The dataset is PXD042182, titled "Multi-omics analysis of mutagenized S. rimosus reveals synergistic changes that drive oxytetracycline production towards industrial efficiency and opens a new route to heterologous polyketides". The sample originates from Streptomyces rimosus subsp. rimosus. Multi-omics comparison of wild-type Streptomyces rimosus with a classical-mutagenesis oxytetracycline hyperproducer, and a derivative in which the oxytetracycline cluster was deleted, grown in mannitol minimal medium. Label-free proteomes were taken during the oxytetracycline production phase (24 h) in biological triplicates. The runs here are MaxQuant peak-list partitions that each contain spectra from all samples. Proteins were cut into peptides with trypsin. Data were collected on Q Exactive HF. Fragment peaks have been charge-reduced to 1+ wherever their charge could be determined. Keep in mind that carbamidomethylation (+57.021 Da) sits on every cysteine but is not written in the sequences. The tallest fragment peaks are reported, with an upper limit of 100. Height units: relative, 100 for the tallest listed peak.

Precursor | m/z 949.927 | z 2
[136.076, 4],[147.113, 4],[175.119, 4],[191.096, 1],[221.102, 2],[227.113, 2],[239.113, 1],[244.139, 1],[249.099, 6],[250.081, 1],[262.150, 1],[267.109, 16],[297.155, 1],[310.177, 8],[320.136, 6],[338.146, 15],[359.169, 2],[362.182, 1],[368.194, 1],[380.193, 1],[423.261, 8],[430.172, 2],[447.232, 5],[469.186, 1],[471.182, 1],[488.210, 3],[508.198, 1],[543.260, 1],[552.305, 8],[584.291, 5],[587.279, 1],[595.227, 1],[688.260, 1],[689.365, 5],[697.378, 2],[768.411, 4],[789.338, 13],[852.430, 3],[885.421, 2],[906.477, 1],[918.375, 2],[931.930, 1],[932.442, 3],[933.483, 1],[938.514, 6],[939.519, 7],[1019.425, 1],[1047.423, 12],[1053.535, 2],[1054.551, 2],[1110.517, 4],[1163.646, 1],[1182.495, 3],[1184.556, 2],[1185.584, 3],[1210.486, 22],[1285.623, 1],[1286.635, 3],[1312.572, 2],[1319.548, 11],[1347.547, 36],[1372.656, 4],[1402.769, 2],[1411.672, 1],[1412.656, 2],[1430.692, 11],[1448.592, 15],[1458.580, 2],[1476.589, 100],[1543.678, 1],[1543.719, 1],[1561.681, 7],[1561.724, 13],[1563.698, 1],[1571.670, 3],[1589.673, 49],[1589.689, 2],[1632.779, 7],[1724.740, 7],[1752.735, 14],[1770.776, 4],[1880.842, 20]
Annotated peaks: {"y1": 147.11, "y2": 310.18, "y3": 423.26, "y4": 552.31, "y5": 689.37, "y6": 852.43, "y8": 1110.52, "y10": 1312.57, "b2": 244.14, "b3": 359.17, "b4": 488.21, "b5": 587.28, "b7": 789.34, "b8": 918.38, "b9": 1047.42, "b10": 1210.49, "b11": 1347.55, "b12": 1476.59, "b13": 1589.67, "b14": 1752.74, "b2-NH3": 227.11, "b4-NH3": 471.18, "b12-H2O": 1458.58, "b13-H2O": 1571.67, "a9": 1019.43, "a10": 1182.50, "a11": 1319.55, "a12": 1448.59, "a13": 1561.68, "a14": 1724.74, "int(HE-CO)": 239.11, "int(HE-H2O)": 249.10, "int(HE)": 267.11, "int(HEL-H2O)": 362.18, "int(HEL)": 380.19, "int(EYH)": 430.17, "int(YHEL)": 543.26, "imm Y": 136.08}
ID: SRDEVSDEEYHELYK
Confidence in the match: secure, 99%
PTMs: none; Calculated monoisotopic mass: 1897.8330 Da; Explained intensity: 71%; Cleavages seen: 12 of 14; Source protein: Chaperone protein HtpG (htpG, A0ABY3Z9B6); Residues: 252-266; Organism: Streptomyces rimosus